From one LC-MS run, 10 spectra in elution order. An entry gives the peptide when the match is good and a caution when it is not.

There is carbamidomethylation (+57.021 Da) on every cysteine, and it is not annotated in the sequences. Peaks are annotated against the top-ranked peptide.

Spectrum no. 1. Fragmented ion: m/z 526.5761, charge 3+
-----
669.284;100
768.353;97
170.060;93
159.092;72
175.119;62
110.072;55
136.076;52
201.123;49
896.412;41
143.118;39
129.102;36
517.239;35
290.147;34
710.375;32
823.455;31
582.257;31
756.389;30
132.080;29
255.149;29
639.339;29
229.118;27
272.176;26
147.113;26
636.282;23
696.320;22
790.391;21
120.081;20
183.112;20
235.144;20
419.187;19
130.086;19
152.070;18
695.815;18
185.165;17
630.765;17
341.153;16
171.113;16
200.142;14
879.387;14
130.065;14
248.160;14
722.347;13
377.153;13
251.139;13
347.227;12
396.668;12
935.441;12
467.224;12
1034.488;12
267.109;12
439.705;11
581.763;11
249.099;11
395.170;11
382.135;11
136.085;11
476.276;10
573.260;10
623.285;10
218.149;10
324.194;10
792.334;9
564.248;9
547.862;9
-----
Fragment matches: y1 (175.119) | y2 (290.147) | y3 (419.187) | y4 (582.257) | y5 (669.284) | y6 (768.353) | y7 (896.412) | y8 2+ (517.239) | y9 2+ (581.763) | y11 2+ (695.815) | b5 2+ (341.153) | y7-NH3 (879.387) | y7-H2O 2+ (439.705) | y10-NH3 2+ (630.765) | b6-NH3 (792.334) | b6-NH3 2+ (396.668) | a2 (272.176) | int LD-CO (201.123) | int LD (229.118) | int EH-H2O (249.099) | int EH (267.109) | int DEH (382.135) | int EHQ (395.170) | H immonium (110.072) | Y immonium (136.076) | W immonium (159.092) | y11 2+ M+1 (696.320)
Top candidate: WLDEHQVSYEDR picked at isotope +1 [0.99]

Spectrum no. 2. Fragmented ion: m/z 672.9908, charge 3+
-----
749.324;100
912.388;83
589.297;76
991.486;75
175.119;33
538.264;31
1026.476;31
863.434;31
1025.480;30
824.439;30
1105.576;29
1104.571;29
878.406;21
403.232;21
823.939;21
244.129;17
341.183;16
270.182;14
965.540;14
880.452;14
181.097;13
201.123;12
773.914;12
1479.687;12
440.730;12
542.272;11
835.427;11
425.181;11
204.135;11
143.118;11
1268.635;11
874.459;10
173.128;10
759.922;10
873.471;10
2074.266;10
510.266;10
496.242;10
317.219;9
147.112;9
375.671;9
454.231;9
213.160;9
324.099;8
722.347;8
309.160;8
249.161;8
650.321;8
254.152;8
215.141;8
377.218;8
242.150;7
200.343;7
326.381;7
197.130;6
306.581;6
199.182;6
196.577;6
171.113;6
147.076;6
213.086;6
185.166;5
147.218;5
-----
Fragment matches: y1 (175.119) | y3 (403.232) | y5 (589.297) | y6 (749.324) | y7 (912.388) | y8 (1025.480) | b2 (201.123) | b5 (538.264) | b7 2+ (375.671) | b8 (863.434) | b9 (991.486) | b9 2+ (496.242) | b10 (1104.571) | b6-H2O 2+ (309.160) | a2 (173.128) | a5 (510.266) | a8 (835.427) | int PD (213.086) | int IQ (242.150) | int SEAH (425.181) | int PDIQ (454.231) | y8 M+1 (1026.476) | b10 M+1 (1105.576)
Top candidate: LSEAHPDIQIYCGEIDR picked at isotope +1 [0.99]

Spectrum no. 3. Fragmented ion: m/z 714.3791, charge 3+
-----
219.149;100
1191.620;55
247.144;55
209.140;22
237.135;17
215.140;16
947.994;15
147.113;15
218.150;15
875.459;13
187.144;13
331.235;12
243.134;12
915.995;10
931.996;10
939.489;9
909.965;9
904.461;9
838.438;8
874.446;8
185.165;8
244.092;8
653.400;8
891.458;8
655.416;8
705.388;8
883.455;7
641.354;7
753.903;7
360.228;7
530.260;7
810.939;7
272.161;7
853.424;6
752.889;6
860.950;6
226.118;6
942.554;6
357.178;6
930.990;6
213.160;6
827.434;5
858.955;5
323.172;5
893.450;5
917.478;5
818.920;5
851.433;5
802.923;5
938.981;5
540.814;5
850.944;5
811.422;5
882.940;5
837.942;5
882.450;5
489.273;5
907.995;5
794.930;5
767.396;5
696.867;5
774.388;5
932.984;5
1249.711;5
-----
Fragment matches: y1 (147.113) | y2 (218.150) | y3 (331.235) | y7 (655.416) | y12 2+ (641.354) | y13 2+ (705.388) | y16 2+ (891.458) | y17 2+ (947.994) | b2 (247.144) | b3 (360.228) | b4 (489.273) | y13-NH3 2+ (696.867) | y16-H2O 2+ (882.450) | y16-NH3 2+ (882.940) | y17-H2O 2+ (938.981) | y17-NH3 2+ (939.489) | a2 (219.149) | int VI-CO (185.165) | int VI (213.160) | int IE-CO (215.140) | int PAG (226.118) | int IE (243.134) | int EN (244.092) | int IEN (357.178)
Top candidate: FVIENEQGLHM[Dioxidation]RPAGVLAK [0.55]

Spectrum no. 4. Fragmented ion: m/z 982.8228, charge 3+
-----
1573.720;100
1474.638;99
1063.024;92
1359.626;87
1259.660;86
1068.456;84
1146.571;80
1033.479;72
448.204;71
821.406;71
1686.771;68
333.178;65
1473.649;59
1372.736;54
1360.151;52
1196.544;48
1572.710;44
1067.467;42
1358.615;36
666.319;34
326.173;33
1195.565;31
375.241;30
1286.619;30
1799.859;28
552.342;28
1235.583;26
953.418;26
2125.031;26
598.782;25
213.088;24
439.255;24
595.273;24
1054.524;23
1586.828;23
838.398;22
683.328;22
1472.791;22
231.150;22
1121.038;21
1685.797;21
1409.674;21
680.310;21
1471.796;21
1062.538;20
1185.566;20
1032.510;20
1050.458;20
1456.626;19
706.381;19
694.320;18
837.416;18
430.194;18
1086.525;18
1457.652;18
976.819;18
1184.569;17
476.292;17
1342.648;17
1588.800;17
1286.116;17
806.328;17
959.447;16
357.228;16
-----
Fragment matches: y3 (333.178) | y4 (448.204) | y5 (595.273) | y6 (666.319) | y8 (838.398) | y9 (953.418) | y10 (1068.456) | y11 (1196.544) | y11 2+ (598.782) | y12 (1359.626) | y12 2+ (680.310) | y13 (1474.638) | y14 (1573.720) | y15 (1686.771) | y16 (1799.859) | y19 (2125.031) | y19 2+ (1063.024) | y22 2+ (1235.583) | y23 2+ (1286.116) | b3 (375.241) | b4 (476.292) | b6 (706.381) | b7 (821.406) | b9 (1033.479) | b10 (1146.571) | b11 (1259.660) | b12 (1372.736) | b13 (1471.796) | b14 (1586.828) | b18 2+ (1054.524) | y4-H2O (430.194) | y10-H2O (1050.458) | y13-H2O (1456.626) | b3-H2O (357.228) | precursor-NH3 3+ (976.819) | int DP (213.088) | int PDL (326.173) | int PDLL (439.255) | int PDLLI (552.342) | y23 2+ M+1 (1286.619) | b13 M+1 (1472.791)
Top candidate: KVFTTEDPDLLIVDYKDDATAFN[Deamidated]GEK picked at isotope +1 [0.90]

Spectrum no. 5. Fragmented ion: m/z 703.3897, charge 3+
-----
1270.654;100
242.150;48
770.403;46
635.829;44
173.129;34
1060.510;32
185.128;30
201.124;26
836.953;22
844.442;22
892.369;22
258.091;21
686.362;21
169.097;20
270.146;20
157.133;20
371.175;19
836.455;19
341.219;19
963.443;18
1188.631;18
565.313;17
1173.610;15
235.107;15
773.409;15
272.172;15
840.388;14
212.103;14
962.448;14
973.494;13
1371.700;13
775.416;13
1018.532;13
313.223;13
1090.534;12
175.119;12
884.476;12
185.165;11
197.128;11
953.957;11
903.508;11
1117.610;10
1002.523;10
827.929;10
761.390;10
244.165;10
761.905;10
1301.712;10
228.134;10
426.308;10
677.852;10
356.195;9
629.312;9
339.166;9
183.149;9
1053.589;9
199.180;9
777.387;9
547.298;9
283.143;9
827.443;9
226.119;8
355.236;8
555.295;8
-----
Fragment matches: y1 (175.119) | y4 (565.313) | y6 (773.409) | y7 (844.442) | y8 (973.494) | y9 (1060.510) | y10 (1173.610) | y11 (1270.654) | y11 2+ (635.829) | y12 (1371.700) | y12 2+ (686.362) | y14 2+ (770.403) | y19 2+ (1018.532) | b3 (242.150) | b4 (341.219) | y4-H2O (547.298) | y12-NH3 2+ (677.852) | y14-H2O 2+ (761.390) | b12-NH3 (1117.610) | a4 (313.223) | int PA (169.097) | int LS-CO (173.129) | int LS (201.124) | int NP (212.103) | int LN (228.134) | int PAT (270.146)
Top candidate: AGLVLNPATPLSEAAHYLNR picked at isotope +1 [0.90]

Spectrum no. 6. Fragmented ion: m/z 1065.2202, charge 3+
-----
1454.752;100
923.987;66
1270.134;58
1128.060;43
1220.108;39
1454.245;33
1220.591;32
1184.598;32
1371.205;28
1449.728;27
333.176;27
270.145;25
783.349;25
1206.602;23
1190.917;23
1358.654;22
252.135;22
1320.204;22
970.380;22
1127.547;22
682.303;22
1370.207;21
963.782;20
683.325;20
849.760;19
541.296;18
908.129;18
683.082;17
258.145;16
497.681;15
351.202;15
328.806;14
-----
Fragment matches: y3 (333.176) | y6 (682.303) | y7 (783.349) | y17 2+ (923.987) | y20 2+ (1127.547) | y23 2+ (1270.134) | y25 2+ (1370.207) | y27 2+ (1454.245) | a3 (258.145) | int PAT-H2O (252.135) | int PAT (270.145) | int PATVTA (541.296) | y27 2+ M+1 (1454.752)
Top candidate: DGIPATVTAIEYDPNRTANIALLTYADGEK picked at isotope +1 [0.90]

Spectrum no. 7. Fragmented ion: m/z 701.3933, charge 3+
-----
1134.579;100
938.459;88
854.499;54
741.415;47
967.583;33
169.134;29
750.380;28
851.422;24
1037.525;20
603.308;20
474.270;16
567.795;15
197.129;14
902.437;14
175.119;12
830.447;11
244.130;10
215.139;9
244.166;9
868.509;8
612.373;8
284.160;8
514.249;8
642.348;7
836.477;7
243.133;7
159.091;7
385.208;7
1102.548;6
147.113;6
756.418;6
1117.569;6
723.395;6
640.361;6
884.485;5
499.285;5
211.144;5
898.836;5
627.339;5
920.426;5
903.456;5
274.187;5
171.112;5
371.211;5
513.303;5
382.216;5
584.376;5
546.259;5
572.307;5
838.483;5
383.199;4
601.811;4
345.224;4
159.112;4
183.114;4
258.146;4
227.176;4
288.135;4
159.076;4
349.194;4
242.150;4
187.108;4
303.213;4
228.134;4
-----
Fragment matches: y1 (175.119) | y2 (274.187) | y3 (345.224) | y4 (474.270) | y5 (603.308) | y6 (750.380) | y7 (851.422) | y8 (938.459) | y9 (1037.525) | y10 (1134.579) | y10 2+ (567.795) | b5 (499.285) | b6 (612.373) | b7 (741.415) | b7 2+ (371.211) | b8 (854.499) | b9 (967.583) | b2-NH3 (211.144) | b7-H2O (723.395) | a6 (584.376) | int VS-CO (159.112) | int PV-CO (169.134) | int AV (171.112) | int VS (187.108) | int PV (197.129) | int LE-CO (215.139) | int IL (227.176) | int LE (243.133) | int PVS (284.160) | int GDVL (385.208)
Top candidate: VKGDVLEILPVSTFEEAVR picked at isotope +1 [0.99]

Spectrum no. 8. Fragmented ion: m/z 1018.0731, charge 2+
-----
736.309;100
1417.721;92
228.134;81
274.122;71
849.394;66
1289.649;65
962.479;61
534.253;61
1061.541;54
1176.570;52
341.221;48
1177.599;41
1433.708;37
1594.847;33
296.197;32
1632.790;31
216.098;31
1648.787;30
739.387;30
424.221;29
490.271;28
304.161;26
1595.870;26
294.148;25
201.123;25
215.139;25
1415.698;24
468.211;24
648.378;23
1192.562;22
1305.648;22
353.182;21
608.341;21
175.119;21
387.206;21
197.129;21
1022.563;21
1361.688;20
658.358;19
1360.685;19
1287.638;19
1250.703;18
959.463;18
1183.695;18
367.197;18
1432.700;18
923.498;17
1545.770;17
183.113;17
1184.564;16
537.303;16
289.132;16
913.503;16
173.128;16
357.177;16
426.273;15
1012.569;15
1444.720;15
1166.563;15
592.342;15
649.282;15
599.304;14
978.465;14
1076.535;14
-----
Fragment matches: y3 (367.197) | y4 (424.221) | y5 (537.303) | y6 (608.341) | y7 (739.387) | y9 (923.498) | y10 (1022.563) | y12 (1250.703) | y15 (1594.847) | b2 (228.134) | b3 (341.221) | b8 (913.503) | b9 (1012.569) | b12 2+ (648.378) | int AIMA (387.206)
Top candidate: LNIVTDKEVVAIMALGYGK picked at isotope +1 [0.99]

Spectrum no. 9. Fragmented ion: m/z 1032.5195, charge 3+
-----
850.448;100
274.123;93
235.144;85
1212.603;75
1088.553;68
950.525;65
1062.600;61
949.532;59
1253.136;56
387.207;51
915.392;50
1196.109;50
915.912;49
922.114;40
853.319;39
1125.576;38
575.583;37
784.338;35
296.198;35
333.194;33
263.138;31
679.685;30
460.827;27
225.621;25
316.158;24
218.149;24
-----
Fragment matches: y2 (218.149) | y8 (850.448) | y10 (1062.600) | b2 (263.138) | b17-H2O 2+ (915.392) | a2 (235.144)
Top candidate: YVAADLLSQAEHDEM[Oxidation]ASAILVTTSETLAK picked at isotope +2 [0.55] or YVAADLLSQAEH[Oxidation]DEMASAILVTTSETLAK picked at isotope +2 [0.05]
The fragments leave the site open.

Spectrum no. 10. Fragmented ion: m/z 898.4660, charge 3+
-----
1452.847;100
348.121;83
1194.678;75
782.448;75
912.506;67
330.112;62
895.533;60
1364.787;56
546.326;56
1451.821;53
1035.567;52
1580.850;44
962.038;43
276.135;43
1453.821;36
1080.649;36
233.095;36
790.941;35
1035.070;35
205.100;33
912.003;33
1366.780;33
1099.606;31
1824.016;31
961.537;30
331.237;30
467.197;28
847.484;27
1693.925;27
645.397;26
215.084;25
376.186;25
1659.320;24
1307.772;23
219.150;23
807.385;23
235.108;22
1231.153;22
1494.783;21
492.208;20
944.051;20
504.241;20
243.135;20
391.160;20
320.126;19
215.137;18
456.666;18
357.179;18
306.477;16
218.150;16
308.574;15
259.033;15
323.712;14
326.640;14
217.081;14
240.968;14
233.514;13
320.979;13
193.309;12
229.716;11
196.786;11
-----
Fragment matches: y2 (218.150) | y3 (331.237) | y5 (546.326) | y6 (645.397) | y7 (782.448) | y8 (895.533) | y11 (1194.678) | y12 (1307.772) | y13 (1364.787) | y14 (1451.821) | y15 (1580.850) | y15 2+ (790.941) | y16 (1693.925) | y16 2+ (847.484) | y17 2+ (912.003) | y18 2+ (961.537) | y19 2+ (1035.070) | b2 (233.095) | b3 (348.121) | b2-H2O (215.084) | b3-H2O (330.112) | a2 (205.100) | a3 (320.126) | int EL-CO (215.137) | int TD (217.081) | int EL (243.135) | int FGA (276.135) | int GIDA (357.179) | int FVE (376.186) | int DFGA (391.160) | y17 2+ M+1 (912.506) | y18 2+ M+1 (962.038) | y19 2+ M+1 (1035.567)
Top candidate: MTDFGAFVELESGIDALLHVSQIAK picked at isotope +2 [0.99]

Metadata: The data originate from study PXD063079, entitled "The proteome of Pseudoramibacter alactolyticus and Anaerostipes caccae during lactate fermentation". Species in the dataset: Anaerostipes caccae and Pseudoramibacter alactolyticus. Protease used: trypsin. Mass spectrometer Q Exactive, fragmentation HCD.